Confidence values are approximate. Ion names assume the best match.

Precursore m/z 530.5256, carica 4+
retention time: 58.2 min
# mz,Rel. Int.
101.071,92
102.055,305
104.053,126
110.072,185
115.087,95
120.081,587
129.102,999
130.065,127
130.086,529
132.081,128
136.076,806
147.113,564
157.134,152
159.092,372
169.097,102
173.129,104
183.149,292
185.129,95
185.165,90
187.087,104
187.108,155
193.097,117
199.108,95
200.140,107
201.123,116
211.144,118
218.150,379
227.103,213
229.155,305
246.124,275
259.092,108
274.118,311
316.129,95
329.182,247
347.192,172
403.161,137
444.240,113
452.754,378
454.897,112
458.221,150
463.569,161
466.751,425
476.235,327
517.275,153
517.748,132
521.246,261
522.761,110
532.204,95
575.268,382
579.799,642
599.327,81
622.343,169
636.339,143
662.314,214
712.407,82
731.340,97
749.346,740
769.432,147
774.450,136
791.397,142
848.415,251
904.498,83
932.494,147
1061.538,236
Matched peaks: Imm-Q at 101.071, Imm-E at 102.055, y1-H2O at 129.102, y1-NH3 at 130.086, Imm-Y at 136.076, y1 at 147.113, Imm-W at 159.092, internal VS-H2O at 169.097, internal PL-CO at 183.149, internal VS at 187.108, internal EP-CO at 199.108, b2 at 200.140, y2-NH3 at 201.123, internal PL at 211.144, y2 at 218.150, internal EP at 227.103, internal SW-CO at 246.124, internal EE at 259.092, internal SW at 274.118, internal WE at 316.129, y3-H2O at 329.182, y3 at 347.192, internal SWE at 403.161, y4-H2O at 458.221, b8^2 at 466.751, y4 at 476.235, b9-NH3^2 at 522.761, internal SWEE at 532.204, b10^2 at 579.799, b5 at 599.327, b11^2 at 636.339, y5 at 662.314, b6 at 712.407, y6-H2O at 731.340, y6 at 749.346, b7 at 769.432, y7 at 848.415, a8 at 904.498, b8 at 932.494, b9 at 1061.538
Assignment: KAQRDLGYEPLVSWEEAK [99%]
Mods: none
Formula: C95H147N25O30
Monoisotopic mass: 2118.0746 Da
Mass error: -0.6 ppm
Intensity explained: 71%
Residues the ladder does not order: K1-A2, Q3-D5

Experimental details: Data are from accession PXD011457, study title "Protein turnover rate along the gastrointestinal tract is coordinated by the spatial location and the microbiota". The material is from Mus musculus. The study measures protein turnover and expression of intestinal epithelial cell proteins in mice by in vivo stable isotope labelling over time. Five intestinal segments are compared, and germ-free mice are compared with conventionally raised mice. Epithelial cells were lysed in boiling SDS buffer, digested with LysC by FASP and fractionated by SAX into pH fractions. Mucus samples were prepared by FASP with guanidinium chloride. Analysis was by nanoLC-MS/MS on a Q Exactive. Sample conditions: fraction: SAX fraction pH 3. How were the ions fragmented? By HCD.